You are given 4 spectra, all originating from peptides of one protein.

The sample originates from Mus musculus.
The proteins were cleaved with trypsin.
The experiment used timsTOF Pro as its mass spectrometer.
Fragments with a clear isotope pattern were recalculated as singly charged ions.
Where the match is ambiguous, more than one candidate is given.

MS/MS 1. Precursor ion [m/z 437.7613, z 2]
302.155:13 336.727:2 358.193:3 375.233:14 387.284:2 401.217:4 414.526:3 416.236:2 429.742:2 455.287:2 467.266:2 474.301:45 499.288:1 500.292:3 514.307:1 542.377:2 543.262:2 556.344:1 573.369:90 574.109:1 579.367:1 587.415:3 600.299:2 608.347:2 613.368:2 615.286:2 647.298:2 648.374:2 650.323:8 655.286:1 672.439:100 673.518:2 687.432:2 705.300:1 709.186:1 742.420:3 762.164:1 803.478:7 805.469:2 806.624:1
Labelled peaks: [(375.233, "y3 +LSR"), (474.301, "y4 +V"), (573.369, "y5 +V"), (672.439, "y6 +V"), (336.727, "y6++"), (803.478, "y7 +M"), (302.155, "b3 +AMV"), (401.217, "b4 +V"), (500.292, "b5 +V"), (613.368, "b6 +L"), (556.344, "y5-NH3")]
Plausible peptides:
* AMVVVLSR, probability 99%

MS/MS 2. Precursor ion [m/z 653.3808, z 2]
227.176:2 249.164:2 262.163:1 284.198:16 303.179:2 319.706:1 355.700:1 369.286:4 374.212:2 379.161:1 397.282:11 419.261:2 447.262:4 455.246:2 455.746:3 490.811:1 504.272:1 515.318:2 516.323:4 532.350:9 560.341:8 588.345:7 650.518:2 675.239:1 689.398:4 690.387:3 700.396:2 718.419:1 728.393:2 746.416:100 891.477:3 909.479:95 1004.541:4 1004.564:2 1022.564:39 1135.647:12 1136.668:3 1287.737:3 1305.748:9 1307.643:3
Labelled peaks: [(303.179, "y2 +QR"), (374.212, "y3 +A"), (588.345, "y4 +K[hydroxyisobutyryl]"), (689.398, "y5 +T"), (746.416, "y6 +G"), (909.479, "y7 +Y"), (455.246, "y7++"), (1022.564, "y8 +L"), (1135.647, "y9 +L"), (284.198, "b3 +GIL"), (397.282, "b4 +L"), (560.341, "b5 +Y"), (718.419, "b7 +GT"), (728.393, "y6-H2O"), (891.477, "y7-H2O"), (1004.541, "y8-H2O"), (700.396, "b7-H2O"), (369.286, "a4"), (532.350, "a5"), (1305.748, "p"), (227.176, "internal IL"), (447.262, "internal LLYG")]
Plausible peptides:
* GILLYGTK[hydroxyisobutyryl]AQR, probability 90%

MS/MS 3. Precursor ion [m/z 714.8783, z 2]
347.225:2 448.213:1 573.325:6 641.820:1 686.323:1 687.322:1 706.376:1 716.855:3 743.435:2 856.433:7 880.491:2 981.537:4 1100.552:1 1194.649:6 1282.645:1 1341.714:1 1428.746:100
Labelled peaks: [(347.225, "y2 +K[Lactyl]K"), (573.325, "y4 +PE"), (743.435, "y6 +GL"), (880.491, "y7 +H"), (981.537, "y8 +T"), (1194.649, "y11 +GGV"), (1341.714, "y12 +F"), (448.213, "b5"), (686.323, "b7 +TH"), (856.433, "b9 +GL"), (1282.645, "b12 +PEK[Lactyl]"), (641.820, "b12++"), (706.376, "p-NH3++"), (1428.746, "p")]
Plausible peptides:
* SFGGVTHGLPEK[Lactyl]K, probability 90%

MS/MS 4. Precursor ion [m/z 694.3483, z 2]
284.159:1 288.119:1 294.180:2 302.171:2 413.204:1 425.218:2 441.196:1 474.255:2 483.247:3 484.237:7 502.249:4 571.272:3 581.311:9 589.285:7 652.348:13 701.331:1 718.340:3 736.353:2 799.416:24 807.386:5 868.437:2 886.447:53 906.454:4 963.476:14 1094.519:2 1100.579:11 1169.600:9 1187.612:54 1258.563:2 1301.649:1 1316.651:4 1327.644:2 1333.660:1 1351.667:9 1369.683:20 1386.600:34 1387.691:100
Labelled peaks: [(294.180, "y2 +FK"), (425.218, "y3 +M"), (581.311, "y5 +VG"), (652.348, "y6 +A"), (799.416, "y7 +F"), (886.447, "y8 +S"), (1100.579, "y9 +K[hydroxyisobutyryl]"), (1187.612, "y10 +S"), (1316.651, "y11 +E"), (288.119, "b3 +AES"), (502.249, "b4 +K[hydroxyisobutyryl]"), (589.285, "b5 +S"), (736.353, "b6 +F"), (807.386, "b7 +A"), (906.454, "b8 +V"), (963.476, "b9 +G"), (1094.519, "b10 +M"), (868.437, "y8-H2O"), (1169.600, "y10-H2O"), (484.237, "b4-H2O"), (571.272, "b5-H2O"), (718.340, "b6-H2O"), (474.255, "a4"), (1387.691, "p"), (284.159, "internal SK[hydroxyisobutyryl]-H2O"), (302.171, "internal SK[hydroxyisobutyryl]")]
Plausible peptides:
* AESK[hydroxyisobutyryl]SFAVGMFK, probability 90%

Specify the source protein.
Very long-chain specific acyl-CoA dehydrogenase, mitochondrial (Acadvl, P50544).

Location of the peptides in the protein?
AESKSFAVGMFK (69-80), GILLYGTKAQR (189-199), SFGGVTHGLPEKK (288-300), AMVVVLSR (578-585).

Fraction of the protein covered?
44 of 656 amino acid residues (7%).